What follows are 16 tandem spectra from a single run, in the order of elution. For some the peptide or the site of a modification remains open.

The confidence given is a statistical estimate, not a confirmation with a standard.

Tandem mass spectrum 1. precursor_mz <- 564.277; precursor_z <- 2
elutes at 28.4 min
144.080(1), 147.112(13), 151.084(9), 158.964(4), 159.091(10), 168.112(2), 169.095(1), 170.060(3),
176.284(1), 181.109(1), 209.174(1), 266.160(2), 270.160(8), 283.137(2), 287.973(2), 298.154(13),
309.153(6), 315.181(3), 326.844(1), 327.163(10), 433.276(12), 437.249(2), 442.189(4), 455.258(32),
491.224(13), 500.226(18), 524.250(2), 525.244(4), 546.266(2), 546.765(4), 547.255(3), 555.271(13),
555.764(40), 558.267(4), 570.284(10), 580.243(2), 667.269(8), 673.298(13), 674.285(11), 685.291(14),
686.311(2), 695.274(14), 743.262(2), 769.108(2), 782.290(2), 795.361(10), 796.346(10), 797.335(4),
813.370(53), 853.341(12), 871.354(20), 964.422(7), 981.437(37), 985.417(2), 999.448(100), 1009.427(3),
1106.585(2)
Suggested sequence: KWQDDTGKK + a sodium ion in place of a proton (+21.982 Da) (site open)
Estimated probability: 0.90
Competing matches: nothing close
Protein: Large ribosomal subunit protein uL3 (Rpl3, P21531)
Peak assignments: 147.112 = y1, 159.091 = imm. W, 298.154 = b2-NH3, 315.181 = b2, 433.276 = y4, 491.224 = b8++, 500.226 = y8++, 555.271 = precursor-H2O++, 555.764 = precursor-NH3++, 558.267 = b4, 570.284 = y5, 695.274 = b5, 795.361 = y7-H2O, 796.346 = y7-NH3, 813.370 = y7, 853.341 = b7, 981.437 = b8, 999.448 = y8

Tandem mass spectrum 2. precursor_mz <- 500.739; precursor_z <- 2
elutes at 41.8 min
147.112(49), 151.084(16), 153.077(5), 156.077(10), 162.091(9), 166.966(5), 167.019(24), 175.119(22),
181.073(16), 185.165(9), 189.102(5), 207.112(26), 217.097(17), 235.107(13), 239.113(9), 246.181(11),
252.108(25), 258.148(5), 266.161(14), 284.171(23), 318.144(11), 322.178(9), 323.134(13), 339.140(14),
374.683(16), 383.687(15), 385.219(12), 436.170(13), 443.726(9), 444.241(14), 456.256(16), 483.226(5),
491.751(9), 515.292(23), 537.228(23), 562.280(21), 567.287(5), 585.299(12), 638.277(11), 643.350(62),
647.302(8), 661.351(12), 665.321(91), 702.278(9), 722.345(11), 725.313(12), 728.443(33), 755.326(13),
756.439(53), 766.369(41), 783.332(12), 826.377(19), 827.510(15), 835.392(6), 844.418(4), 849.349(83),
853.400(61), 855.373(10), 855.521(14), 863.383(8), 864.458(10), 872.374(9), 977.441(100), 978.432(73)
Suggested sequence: FSTPEQAAK plus a sodium ion in place of a proton (+21.982 Da), site not determined
Estimated probability: 0.90
Competing matches: nothing close
Peak assignments: 147.112 = y1, 207.112 = a2, 217.097 = b2-H2O, 235.107 = b2, 318.144 = b3-H2O, 374.683 = y7-H2O++, 383.687 = y7++, 665.321 = y6, 755.326 = a7, 766.369 = y7, 783.332 = b7, 835.392 = y8-H2O, 853.400 = y8

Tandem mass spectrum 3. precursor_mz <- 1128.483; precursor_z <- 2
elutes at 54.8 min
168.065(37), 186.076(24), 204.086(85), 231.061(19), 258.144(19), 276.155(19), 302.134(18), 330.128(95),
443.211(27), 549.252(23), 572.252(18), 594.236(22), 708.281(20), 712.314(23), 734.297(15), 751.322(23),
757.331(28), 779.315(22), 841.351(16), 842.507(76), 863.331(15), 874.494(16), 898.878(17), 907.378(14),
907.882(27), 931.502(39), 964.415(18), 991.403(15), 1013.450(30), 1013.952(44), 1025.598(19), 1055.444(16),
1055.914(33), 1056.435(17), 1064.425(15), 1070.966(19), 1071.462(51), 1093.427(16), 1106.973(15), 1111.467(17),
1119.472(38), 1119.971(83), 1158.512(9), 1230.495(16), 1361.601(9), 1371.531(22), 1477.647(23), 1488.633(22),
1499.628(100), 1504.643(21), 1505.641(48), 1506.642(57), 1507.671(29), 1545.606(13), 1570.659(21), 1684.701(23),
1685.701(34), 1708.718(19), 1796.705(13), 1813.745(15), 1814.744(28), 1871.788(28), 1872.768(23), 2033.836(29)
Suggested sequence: DDVIENAPTAHTEEYSGEEK with a sodium ion in place of a proton (+21.982 Da) (unlocalised)
Estimated probability: 0.90
Competing matches: nothing close
Peak assignments: 231.061 = b2, 258.144 = y2-H2O, 276.155 = y2, 302.134 = a3, 330.128 = b3, 443.211 = b4, 549.252 = y5, 572.252 = b5, 712.314 = y6, 757.331 = b7, 841.351 = y7, 907.378 = y16++, 907.882 = y16++ iso1, 1013.450 = y18++, 1013.952 = y18++ iso1, 1070.966 = y19++, 1093.427 = y9, 1119.472 = precursor-H2O++, 1119.971 = precursor-NH3++, 1230.495 = y10, 1499.628 = y13, 1570.659 = y14, 1684.701 = y15, 1685.701 = y15 iso1, 1796.705 = y16-NH3, 1813.745 = y16, 1814.744 = y16 iso1

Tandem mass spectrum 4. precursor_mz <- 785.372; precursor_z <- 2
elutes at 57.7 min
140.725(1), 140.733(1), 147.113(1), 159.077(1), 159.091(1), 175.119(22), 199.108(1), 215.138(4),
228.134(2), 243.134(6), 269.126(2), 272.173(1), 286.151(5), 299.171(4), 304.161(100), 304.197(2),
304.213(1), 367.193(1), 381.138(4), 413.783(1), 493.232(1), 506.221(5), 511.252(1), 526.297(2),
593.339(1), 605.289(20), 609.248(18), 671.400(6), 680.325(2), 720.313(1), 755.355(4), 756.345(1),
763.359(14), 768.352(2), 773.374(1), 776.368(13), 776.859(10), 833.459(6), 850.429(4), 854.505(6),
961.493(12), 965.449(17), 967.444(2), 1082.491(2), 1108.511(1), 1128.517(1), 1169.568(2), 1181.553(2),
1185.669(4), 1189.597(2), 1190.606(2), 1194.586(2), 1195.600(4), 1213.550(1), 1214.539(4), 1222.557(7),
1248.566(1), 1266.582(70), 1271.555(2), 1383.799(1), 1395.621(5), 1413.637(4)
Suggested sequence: TGAELDIKDVSDER + a sodium ion in place of a proton (+21.982 Da) (site open)
Estimated probability: 0.90
Competing matches: nothing close
Protein: Microtubule-associated protein 1B (Map1b, P15205)
Peak assignments: 159.077 = b2, 175.119 = y1, 286.151 = y2-H2O, 304.161 = y2, 381.138 = b4, 506.221 = y4, 605.289 = y5, 609.248 = b6, 720.313 = y6, 776.368 = precursor-H2O++, 776.859 = precursor-NH3++, 850.429 = b8, 961.493 = y8, 965.449 = b9, 1189.597 = y10, 1190.606 = y10 iso1, 1248.566 = b12-H2O, 1266.582 = b12, 1395.621 = b13

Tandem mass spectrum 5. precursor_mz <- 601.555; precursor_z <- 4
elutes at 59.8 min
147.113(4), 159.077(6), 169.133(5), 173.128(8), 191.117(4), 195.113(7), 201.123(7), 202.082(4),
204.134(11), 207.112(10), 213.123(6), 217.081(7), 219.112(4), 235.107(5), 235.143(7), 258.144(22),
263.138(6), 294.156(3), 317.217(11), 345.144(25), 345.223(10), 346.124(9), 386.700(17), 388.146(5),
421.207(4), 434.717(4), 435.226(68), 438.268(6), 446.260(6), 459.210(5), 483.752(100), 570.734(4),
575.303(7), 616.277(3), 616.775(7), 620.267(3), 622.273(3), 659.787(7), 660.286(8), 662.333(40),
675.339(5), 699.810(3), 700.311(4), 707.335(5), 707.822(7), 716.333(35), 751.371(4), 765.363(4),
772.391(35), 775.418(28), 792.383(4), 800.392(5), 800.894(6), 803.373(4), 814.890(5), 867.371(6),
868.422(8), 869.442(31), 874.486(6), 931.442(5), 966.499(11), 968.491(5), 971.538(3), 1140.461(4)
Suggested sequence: LSNADIHGVHSENGPVLSEELGK picked at isotope +1
Estimated probability: 0.98
Competing matches: nothing close
Calculated monoisotopic mass: 2401.1874 Da
Peak assignments: 147.113 = y1, 173.128 = a2, 201.123 = b2, 204.134 = y2, 294.156 = HGV internal, 317.217 = y3, 346.124 = SEE internal, 388.146 = SNAD internal, 446.260 = y4, 459.210 = LSEE internal, 575.303 = y5, 662.333 = y6, 707.822 = b14-NH3++, 716.333 = b14++, 751.371 = b7, 775.418 = y7, 874.486 = y8, 971.538 = y9

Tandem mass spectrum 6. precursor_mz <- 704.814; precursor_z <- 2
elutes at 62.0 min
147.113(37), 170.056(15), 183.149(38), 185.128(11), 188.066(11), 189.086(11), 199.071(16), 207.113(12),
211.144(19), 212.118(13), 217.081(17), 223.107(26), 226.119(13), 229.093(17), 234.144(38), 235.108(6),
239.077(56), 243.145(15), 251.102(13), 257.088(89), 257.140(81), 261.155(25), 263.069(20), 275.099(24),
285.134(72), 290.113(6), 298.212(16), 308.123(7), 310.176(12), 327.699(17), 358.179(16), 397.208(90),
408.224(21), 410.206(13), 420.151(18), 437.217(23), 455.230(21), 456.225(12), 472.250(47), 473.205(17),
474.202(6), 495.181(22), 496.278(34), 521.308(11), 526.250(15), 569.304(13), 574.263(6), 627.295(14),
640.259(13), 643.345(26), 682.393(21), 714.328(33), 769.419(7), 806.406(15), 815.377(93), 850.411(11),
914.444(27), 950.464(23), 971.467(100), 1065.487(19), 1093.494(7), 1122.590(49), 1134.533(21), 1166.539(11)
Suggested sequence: [Carbamyl]-GSSYGVTSTESYK
Estimated probability: 0.85
Competing matches: nothing close
Calculated monoisotopic mass: 1407.6154 Da; Protein: RNA-binding protein 10 (Rbm10, P70501)
Peak assignments: 147.113 = y1, 170.056 = b2-H2O, 188.066 = b2, 257.088 = b3-H2O, 275.099 = b3, 290.113 = SYG-H2O internal, 308.123 = SYG internal, 310.176 = y2, 397.208 = y3, 420.151 = b4-H2O, 495.181 = b5, 526.250 = y4, 627.295 = y5, 714.328 = y6, 815.377 = y7, 914.444 = y8, 971.467 = y9, 1134.533 = y10

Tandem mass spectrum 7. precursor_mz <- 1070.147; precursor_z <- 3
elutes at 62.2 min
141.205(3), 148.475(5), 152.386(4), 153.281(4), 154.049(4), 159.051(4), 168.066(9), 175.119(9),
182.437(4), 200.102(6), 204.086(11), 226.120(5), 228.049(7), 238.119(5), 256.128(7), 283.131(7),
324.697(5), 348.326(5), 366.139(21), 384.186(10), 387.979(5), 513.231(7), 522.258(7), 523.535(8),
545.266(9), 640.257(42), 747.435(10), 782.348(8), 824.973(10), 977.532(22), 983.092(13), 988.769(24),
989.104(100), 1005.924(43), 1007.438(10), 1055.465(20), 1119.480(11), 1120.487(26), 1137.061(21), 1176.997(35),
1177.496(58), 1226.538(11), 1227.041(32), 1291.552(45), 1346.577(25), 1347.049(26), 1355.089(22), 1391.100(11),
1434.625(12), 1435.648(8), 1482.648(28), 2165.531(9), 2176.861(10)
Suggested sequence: GSVPSAQEVDQVSSSADETEDERSEAENVR picked at isotope +1
Estimated probability: 0.90
Competing matches: nothing close
Calculated monoisotopic mass: 3206.4083 Da
Peak assignments: 175.119 = y1, 226.120 = b3-H2O, 238.119 = PSA-H2O internal, 256.128 = PSA internal, 384.186 = PSAQ internal, 513.231 = PSAQE internal, 545.266 = y9++, 782.348 = y13++, 988.769 = y27+++, 989.104 = y27+++ iso1, 1005.924 = y18++, 1055.465 = y19++, 1119.480 = y20++, 1176.997 = y21++, 1177.496 = y21++ iso1, 1226.538 = y22++, 1227.041 = y22++ iso1, 1346.577 = y24-NH3++, 1355.089 = y24++, 1434.625 = y12, 1482.648 = y27++

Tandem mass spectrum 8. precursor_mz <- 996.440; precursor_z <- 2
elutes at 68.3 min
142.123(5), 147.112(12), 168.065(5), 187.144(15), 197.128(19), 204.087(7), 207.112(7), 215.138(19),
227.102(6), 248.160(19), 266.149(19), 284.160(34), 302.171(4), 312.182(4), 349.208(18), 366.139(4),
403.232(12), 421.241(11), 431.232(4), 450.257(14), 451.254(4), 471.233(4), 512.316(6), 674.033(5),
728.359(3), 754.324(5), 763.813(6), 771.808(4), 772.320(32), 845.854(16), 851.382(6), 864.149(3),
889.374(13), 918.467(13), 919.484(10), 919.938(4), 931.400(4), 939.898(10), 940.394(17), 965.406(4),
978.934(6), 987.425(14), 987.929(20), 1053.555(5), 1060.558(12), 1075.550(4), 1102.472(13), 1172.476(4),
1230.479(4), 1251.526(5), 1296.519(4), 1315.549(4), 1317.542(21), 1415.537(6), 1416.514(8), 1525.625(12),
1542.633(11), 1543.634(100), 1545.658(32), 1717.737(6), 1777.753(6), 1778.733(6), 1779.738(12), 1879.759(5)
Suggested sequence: ITSFPESESYSYETTTK + a sodium ion in place of a proton (+21.982 Da) (site open)
Estimated probability: 0.90
Competing matches: nothing close
Protein: Microtubule-associated protein 1B (Map1b, P15205)
Peak assignments: 147.112 = y1, 187.144 = a2, 197.128 = b2-H2O, 215.138 = b2, 227.102 = PE internal, 248.160 = y2, 284.160 = b3-H2O, 302.171 = b3, 349.208 = y3, 431.232 = b4-H2O, 450.257 = y4, 763.813 = y13-NH3++, 772.320 = y13++, 845.854 = y14++, 851.382 = y7, 889.374 = y15++, 939.898 = y16++, 940.394 = y16++ iso1, 987.425 = precursor-H2O++, 987.929 = precursor-NH3++, 1317.542 = y11, 1525.625 = y13-H2O, 1542.633 = b13, 1543.634 = y13, 1777.753 = y15

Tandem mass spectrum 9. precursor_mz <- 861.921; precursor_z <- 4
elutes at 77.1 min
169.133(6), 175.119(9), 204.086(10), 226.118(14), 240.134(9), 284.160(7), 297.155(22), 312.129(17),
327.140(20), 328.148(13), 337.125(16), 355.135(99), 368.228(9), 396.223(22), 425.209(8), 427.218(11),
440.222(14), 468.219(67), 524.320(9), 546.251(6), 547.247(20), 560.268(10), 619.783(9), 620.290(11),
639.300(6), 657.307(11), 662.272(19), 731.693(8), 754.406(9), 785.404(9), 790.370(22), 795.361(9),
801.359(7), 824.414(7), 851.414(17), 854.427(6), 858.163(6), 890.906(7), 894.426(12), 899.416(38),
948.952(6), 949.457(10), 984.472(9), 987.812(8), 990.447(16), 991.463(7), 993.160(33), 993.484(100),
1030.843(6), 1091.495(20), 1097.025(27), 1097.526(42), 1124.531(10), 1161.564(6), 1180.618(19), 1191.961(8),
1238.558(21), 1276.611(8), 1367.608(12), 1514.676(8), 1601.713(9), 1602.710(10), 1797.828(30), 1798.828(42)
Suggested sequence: [Carbamyl]-SSHLPTEVTEKPQAVPVSFEFTEAKDENER
Estimated probability: 0.80
Competing matches: nothing close
Peak assignments: 175.119 = y1, 226.118 = PQ internal, 284.160 = PVS internal, 297.155 = PQA internal, 327.140 = a3, 328.148 = PTE internal, 337.125 = b3-H2O, 355.135 = b3, 396.223 = PQAV internal, 427.218 = PTEV internal, 440.222 = a4, 468.219 = b4, 546.251 = y9++, 547.247 = y4, 560.268 = PVSFE internal, 619.783 = y10++, 620.290 = y10++ iso1, 657.307 = PTEVTE internal, 662.272 = y5, 731.693 = y19+++, 790.370 = y6, 795.361 = b7, 801.359 = y13++, 824.414 = b15++, 890.906 = y15-NH3++, 894.426 = b8, 899.416 = y15++, 948.952 = y16++, 949.457 = y16++ iso1, 984.472 = y17++, 990.447 = y8, 993.160 = y26+++, 1030.843 = y27+++, 1091.495 = y9, 1097.025 = y19++, 1097.526 = y19++ iso1, 1124.531 = b10, 1238.558 = y10, 1367.608 = y11, 1514.676 = y12, 1601.713 = y13, 1602.710 = y13 iso1, 1797.828 = y15, 1798.828 = y15 iso1

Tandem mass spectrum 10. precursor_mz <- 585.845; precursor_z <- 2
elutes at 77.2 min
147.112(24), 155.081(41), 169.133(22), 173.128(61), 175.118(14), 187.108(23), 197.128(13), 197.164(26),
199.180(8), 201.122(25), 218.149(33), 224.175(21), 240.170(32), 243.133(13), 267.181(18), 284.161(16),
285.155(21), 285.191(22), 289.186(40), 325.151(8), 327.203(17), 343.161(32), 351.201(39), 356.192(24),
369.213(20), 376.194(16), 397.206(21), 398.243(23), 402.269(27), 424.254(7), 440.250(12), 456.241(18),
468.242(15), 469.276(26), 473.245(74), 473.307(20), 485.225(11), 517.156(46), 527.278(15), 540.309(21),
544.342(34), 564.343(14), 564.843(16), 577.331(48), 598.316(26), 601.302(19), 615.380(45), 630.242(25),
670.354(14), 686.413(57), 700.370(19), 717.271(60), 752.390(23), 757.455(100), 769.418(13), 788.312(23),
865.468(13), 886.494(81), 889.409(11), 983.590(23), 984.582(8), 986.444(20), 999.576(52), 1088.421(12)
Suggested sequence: [Carbamyl]-KLEAAAAALAAK
Estimated probability: 0.90
Competing matches: nothing close
Calculated monoisotopic mass: 1169.6768 Da
Peak assignments: 147.112 = y1, 201.122 = y2-NH3, 218.149 = y2, 243.133 = LE internal, 267.181 = b2-H2O, 285.155 = AAAA internal, 285.191 = b2, 289.186 = y3, 327.203 = AAAL internal, 343.161 = EAAA internal, 397.206 = b3-NH3, 402.269 = y4, 468.242 = b4-NH3, 473.307 = y5, 544.342 = y6, 577.331 = precursor-NH3++, 615.380 = y7, 686.413 = y8, 752.390 = b8-NH3, 757.455 = y9, 769.418 = b8, 865.468 = b9-NH3, 886.494 = y10, 999.576 = y11

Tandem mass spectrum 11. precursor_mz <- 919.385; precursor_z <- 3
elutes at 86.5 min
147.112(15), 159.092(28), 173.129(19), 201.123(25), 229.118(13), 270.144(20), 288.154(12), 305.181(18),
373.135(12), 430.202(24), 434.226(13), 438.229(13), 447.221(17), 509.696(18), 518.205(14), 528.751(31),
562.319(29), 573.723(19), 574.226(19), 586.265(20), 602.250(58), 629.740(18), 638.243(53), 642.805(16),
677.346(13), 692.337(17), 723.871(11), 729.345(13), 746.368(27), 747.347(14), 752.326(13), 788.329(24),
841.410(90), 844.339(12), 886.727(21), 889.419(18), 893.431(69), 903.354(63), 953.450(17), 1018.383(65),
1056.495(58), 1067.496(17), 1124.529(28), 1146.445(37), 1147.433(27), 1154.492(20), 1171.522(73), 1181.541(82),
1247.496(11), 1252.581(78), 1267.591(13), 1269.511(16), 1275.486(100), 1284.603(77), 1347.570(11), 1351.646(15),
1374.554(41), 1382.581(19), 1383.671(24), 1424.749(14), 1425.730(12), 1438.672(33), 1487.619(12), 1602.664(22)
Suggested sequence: GRTDGDWDDQEVLDYFS[Phospho]DKESAK
Estimated probability: 0.99
Competing matches: nothing close
Calculated monoisotopic mass: 2755.1287 Da
Peak assignments: 147.112 = y1, 159.092 = imm. W, 201.123 = y2-NH3, 229.118 = EV internal, 288.154 = y3-NH3, 305.181 = y3, 373.135 = DQE internal, 430.202 = b4, 434.226 = y4, 447.221 = y8-H3PO4++, 509.696 = b9++, 528.751 = y9-H3PO4++, 562.319 = y5, 573.723 = b10++, 574.226 = b10++ iso1, 586.265 = y10-H3PO4++, 602.250 = b6, 629.740 = b11-NH3++, 638.243 = b11++, 642.805 = y11-H3PO4++, 677.346 = y6, 692.337 = y12-H3PO4++, 746.368 = y7-H3PO4, 788.329 = b7, 844.339 = y7, 886.727 = precursor-H3PO4+++, 893.431 = y8-H3PO4, 903.354 = b8, 1018.383 = b9, 1056.495 = y9-H3PO4, 1146.445 = b10, 1154.492 = y9, 1171.522 = y10-H3PO4, 1247.496 = a11, 1269.511 = y10, 1275.486 = b11, 1284.603 = y11-H3PO4, 1374.554 = b12, 1382.581 = y11, 1383.671 = y12-H3PO4, 1487.619 = b13, 1602.664 = b14

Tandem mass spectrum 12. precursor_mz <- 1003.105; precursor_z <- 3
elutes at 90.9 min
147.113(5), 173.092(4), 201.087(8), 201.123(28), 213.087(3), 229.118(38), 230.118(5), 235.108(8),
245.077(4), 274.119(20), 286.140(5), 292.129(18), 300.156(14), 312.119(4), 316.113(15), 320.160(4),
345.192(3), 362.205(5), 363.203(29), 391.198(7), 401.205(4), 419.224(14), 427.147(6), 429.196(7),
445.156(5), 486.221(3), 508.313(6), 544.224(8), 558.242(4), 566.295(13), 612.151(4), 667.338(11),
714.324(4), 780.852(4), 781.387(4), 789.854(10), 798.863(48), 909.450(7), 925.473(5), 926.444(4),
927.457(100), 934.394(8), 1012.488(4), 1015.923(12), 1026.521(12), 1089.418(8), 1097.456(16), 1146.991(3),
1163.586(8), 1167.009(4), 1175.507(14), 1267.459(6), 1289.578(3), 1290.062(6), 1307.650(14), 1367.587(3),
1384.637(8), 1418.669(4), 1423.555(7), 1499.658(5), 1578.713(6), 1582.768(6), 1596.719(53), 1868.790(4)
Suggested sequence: VEAEDVGVYYCM[Oxidation]Q[Deamidated]QREYPYTFGGGTK
Estimated probability: 0.40
Competing matches: VEAEDVGVYYCM[Oxidation]QQ[Deamidated]REYPYTFGGGTK (0.35); VEAEDVGVYYCM[Oxidation]QQREYPYTFGGGTK picked at isotope +1 (0.05)
Peak assignments, assuming the first: 147.113 = y1, 173.092 = y4-NH3++, 201.123 = a2, 229.118 = b2, 300.156 = b3, 316.113 = AED internal, 320.160 = GVY internal, 362.205 = y4, 401.205 = a4, 419.224 = y5, 429.196 = b4, 445.156 = EAED internal, 544.224 = b5, 566.295 = y6, 667.338 = y7, 909.450 = y9-H2O, 927.457 = y9, 1290.062 = y22++

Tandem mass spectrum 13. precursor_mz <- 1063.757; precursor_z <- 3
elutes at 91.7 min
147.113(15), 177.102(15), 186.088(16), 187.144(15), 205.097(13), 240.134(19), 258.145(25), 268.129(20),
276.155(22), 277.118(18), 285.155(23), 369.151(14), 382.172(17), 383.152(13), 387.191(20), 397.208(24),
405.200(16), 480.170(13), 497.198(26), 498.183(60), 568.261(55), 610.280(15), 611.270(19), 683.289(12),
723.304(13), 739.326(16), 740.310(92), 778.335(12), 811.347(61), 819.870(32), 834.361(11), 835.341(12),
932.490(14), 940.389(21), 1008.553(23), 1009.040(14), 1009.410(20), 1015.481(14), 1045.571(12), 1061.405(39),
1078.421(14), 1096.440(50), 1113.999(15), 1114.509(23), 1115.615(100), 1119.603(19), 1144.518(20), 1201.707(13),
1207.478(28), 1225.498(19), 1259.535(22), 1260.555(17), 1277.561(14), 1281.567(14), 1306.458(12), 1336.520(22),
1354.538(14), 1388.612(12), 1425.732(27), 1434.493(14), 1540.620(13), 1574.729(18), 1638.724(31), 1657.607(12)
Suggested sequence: QGVDDIEKFEDEGAGFEESS[Phospho]EAGDYEEK
Estimated probability: 0.75
Competing matches: QGVDDIEKFEDEGAGFEES[Phospho]SEAGDYEEK (0.15)
Positional isomers that this scan does not fully resolve.
Protein: Microtubule-associated protein 1B (Map1b, P15205)
Peak assignments, assuming the first: 147.113 = y1, 177.102 = GF-CO internal, 186.088 = b2, 205.097 = GF internal, 258.145 = y2-H2O, 268.129 = b3-NH3, 276.155 = y2, 277.118 = FE internal, 285.155 = b3, 382.172 = b4-H2O, 383.152 = b4-NH3, 387.191 = y3-H2O, 405.200 = y3, 497.198 = b5-H2O, 498.183 = b5-NH3, 568.261 = y4, 610.280 = b6-H2O, 611.270 = b6-NH3, 683.289 = y5, 723.304 = b13-NH3++, 739.326 = b7-H2O, 740.310 = y6, 811.347 = y7, 940.389 = y8, 1009.410 = y9-H3PO4, 1015.481 = b9-NH3, 1096.440 = y10-H3PO4, 1144.518 = b10-NH3, 1259.535 = b11-NH3, 1354.538 = y12-H3PO4, 1434.493 = y12-H2O

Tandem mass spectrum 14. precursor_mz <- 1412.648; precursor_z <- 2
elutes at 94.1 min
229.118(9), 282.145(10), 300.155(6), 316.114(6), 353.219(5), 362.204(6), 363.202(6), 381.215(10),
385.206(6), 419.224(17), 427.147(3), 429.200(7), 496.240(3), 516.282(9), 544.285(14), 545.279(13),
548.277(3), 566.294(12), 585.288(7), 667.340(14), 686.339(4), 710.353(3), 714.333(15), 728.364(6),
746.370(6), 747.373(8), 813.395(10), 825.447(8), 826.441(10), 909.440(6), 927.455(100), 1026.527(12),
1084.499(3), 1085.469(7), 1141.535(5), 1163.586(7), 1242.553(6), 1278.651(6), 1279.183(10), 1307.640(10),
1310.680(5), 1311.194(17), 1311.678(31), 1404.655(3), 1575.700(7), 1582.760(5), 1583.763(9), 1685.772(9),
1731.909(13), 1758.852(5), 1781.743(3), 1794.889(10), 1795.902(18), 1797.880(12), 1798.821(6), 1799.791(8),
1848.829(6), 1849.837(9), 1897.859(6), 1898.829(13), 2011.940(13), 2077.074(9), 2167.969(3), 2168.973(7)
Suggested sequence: VEAEDVGVYYCAN[Deamidated]LQELPYTFGGGTK
Estimated probability: 0.60
Competing matches: VEAEDVGVYYCANLQ[Deamidated]ELPYTFGGGTK (0.25)
Peak assignments, assuming the first: 229.118 = b2, 282.145 = b3-H2O, 300.155 = b3, 316.114 = AED internal, 362.204 = y4, 419.224 = y5, 429.200 = b4, 548.277 = y6-H2O, 566.294 = y6, 667.340 = y7, 909.440 = y9-H2O, 927.455 = y9, 1897.859 = b17

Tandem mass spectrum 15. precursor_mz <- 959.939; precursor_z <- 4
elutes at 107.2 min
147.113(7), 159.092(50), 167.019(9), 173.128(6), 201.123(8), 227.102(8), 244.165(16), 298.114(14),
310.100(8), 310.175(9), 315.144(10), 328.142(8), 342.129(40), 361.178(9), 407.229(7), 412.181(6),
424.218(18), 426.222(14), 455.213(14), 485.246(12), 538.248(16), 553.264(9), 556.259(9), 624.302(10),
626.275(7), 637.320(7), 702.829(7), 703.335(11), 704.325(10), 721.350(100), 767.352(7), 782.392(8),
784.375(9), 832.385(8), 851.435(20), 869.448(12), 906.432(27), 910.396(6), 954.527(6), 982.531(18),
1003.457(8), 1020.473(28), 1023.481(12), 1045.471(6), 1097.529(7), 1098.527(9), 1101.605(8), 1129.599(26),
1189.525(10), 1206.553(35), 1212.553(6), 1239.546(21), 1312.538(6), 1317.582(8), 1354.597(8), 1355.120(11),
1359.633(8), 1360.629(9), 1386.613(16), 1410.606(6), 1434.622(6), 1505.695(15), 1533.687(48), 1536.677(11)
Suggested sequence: DKVSLTC[Dioxidation]MITDFFPEDITVEWQWNGQPAENYK
Estimated probability: 0.30
Competing matches: DKVSLTCM[Dioxidation]ITDFFPEDITVEWQWNGQPAENYK (0.05)
Positional isomers that this scan does not fully resolve.
Peak assignments, assuming the first: 147.113 = y1, 159.092 = imm. W, 173.128 = SL-CO internal, 201.123 = SL internal, 227.102 = b2-NH3, 310.175 = y2, 315.144 = WQ internal, 342.129 = PED internal, 361.178 = y6++, 412.181 = PAEN internal, 424.218 = y3, 455.213 = PEDI internal, 553.264 = y4, 556.259 = PEDIT internal, 624.302 = y5, 703.335 = y6-H2O, 704.325 = y6-NH3, 721.350 = y6, 767.352 = b13++, 832.385 = y7-NH3, 906.432 = y8, 910.396 = b8, 1003.457 = y9-NH3, 1020.473 = y9, 1023.481 = b9, 1189.525 = y10-NH3, 1206.553 = y10, 1239.546 = b11, 1317.582 = y11-NH3, 1386.613 = b12, 1505.695 = a13, 1533.687 = b13

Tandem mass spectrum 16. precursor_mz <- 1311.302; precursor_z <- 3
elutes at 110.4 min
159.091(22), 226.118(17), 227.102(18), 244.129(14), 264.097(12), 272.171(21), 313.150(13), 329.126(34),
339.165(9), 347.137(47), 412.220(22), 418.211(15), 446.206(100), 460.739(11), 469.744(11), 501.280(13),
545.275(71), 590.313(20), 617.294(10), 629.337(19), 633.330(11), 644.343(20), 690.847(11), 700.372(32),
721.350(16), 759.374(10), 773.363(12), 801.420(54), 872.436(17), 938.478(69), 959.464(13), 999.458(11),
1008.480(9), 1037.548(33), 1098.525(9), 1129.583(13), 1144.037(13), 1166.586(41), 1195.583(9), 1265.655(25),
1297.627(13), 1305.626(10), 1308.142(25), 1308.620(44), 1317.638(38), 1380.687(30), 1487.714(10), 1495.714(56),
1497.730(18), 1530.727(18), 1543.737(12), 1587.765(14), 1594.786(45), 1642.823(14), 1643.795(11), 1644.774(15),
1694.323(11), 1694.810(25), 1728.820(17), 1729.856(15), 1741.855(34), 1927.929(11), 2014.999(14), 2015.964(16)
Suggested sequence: [Carbamyl]-VTCVVVDISKDDPEVQFSWFVDDVEVHTAQTQPR
Estimated probability: 0.85
Competing matches: nothing close
Calculated monoisotopic mass: 3930.8734 Da
Peak assignments: 159.091 = imm. W, 226.118 = b2-H2O, 227.102 = PE internal, 244.129 = b2, 272.171 = y2, 329.126 = b3-H2O, 347.137 = b3, 418.211 = a4, 446.206 = b4, 460.739 = y8-H2O++, 469.744 = y8++, 501.280 = y4, 545.275 = b5, 629.337 = y5, 633.330 = y11++, 644.343 = b6, 690.847 = y12++, 700.372 = y6, 759.374 = b7, 801.420 = y7, 938.478 = y8, 959.464 = b17++, 999.458 = y17-NH3++, 1037.548 = y9, 1166.586 = y10, 1265.655 = y11, 1305.626 = precursor-NH3+++, 1308.142 = y22++, 1317.638 = b12, 1380.687 = y12, 1495.714 = y13, 1497.730 = b26++, 1530.727 = y26++, 1543.737 = b14, 1594.786 = y14, 1642.823 = b15, 1644.774 = y28++, 1694.323 = y29++, 1741.855 = y15, 1927.929 = y16

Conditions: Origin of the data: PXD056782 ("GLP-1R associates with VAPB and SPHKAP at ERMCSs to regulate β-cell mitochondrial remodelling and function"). Origin (species): Rattus norvegicus. Sample details: material: beta cell line (insulinoma cells); extract: anti-FLAG co-immunoprecipitate, on-bead tryptic digest. The peptides result from digestion with trypsin. Note that the data were acquired on Q Exactive with HCD fragmentation.